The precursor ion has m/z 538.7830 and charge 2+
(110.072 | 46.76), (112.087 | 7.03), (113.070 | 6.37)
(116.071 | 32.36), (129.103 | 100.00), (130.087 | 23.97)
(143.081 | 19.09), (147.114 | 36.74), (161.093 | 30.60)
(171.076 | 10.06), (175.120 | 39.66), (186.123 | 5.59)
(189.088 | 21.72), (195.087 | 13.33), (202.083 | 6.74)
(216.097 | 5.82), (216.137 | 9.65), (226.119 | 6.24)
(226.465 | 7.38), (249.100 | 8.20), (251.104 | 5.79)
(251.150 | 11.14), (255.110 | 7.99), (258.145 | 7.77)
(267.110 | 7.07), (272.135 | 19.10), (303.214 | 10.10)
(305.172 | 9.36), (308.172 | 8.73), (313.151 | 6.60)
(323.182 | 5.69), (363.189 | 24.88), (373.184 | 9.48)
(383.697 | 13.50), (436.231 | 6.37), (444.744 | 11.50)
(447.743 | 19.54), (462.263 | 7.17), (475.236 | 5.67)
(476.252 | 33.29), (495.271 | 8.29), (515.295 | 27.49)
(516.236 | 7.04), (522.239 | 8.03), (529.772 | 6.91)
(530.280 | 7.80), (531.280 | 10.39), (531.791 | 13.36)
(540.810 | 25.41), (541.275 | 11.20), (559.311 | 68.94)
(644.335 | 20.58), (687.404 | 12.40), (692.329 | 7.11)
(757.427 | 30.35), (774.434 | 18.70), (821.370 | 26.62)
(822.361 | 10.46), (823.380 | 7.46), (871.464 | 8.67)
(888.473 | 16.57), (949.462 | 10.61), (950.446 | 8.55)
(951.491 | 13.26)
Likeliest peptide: STNSKPVSEK 0.99
Modified residues: none
Molecular formula: C44H77N13O18
Error: +0.5 ppm
Share of listed intensity explained: 40%
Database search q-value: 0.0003
Precursor neutral mass: 1075.551 Da
Annotated peaks:
(110.072 | 46.76) <none>, (112.087 | 7.03) <none>, (113.070 | 6.37) <none>
(116.071 | 32.36) <none>, (129.103 | 100.00) <y1-H2O+>, (130.087 | 23.97) <y1-NH3+>
(143.081 | 19.09) <none>, (147.114 | 36.74) <y1+>, (161.093 | 30.60) <a2+>
(171.076 | 10.06) <b2-H2O+>, (175.120 | 39.66) <none>, (186.123 | 5.59) <none>
(189.088 | 21.72) <b2+>, (195.087 | 13.33) <none>, (202.083 | 6.74) <none>
(216.097 | 5.82) <none>, (216.137 | 9.65) <none>, (226.119 | 6.24) <none>
(226.465 | 7.38) <none>, (249.100 | 8.20) <none>, (251.104 | 5.79) <none>
(251.150 | 11.14) <none>, (255.110 | 7.99) <none>, (258.145 | 7.77) <y2-H2O+>
(267.110 | 7.07) <none>, (272.135 | 19.10) <none>, (303.214 | 10.10) <none>
(305.172 | 9.36) <none>, (308.172 | 8.73) <none>, (313.151 | 6.60) <none>
(323.182 | 5.69) <none>, (363.189 | 24.88) <y3+>, (373.184 | 9.48) <none>
(383.697 | 13.50) <none>, (436.231 | 6.37) <y8-NH3++>, (444.744 | 11.50) <y8++>
(447.743 | 19.54) <none>, (462.263 | 7.17) <y4+>, (475.236 | 5.67) <none>
(476.252 | 33.29) <none>, (495.271 | 8.29) <y9++>, (515.295 | 27.49) <none>
(516.236 | 7.04) <none>, (522.239 | 8.03) <none>, (529.772 | 6.91) <precursor-H2O++>
(530.280 | 7.80) <none>, (531.280 | 10.39) <none>, (531.791 | 13.36) <none>
(540.810 | 25.41) <none>, (541.275 | 11.20) <none>, (559.311 | 68.94) <y5+>
(644.335 | 20.58) <none>, (687.404 | 12.40) <y6+>, (692.329 | 7.11) <none>
(757.427 | 30.35) <none>, (774.434 | 18.70) <y7+>, (821.370 | 26.62) <none>
(822.361 | 10.46) <none>, (823.380 | 7.46) <none>, (871.464 | 8.67) <y8-NH3+>
(888.473 | 16.57) <y8+>, (949.462 | 10.61) <none>, (950.446 | 8.55) <none>
(951.491 | 13.26) <none>

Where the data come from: The protease used was trypsin. How were the ions fragmented? By HCD.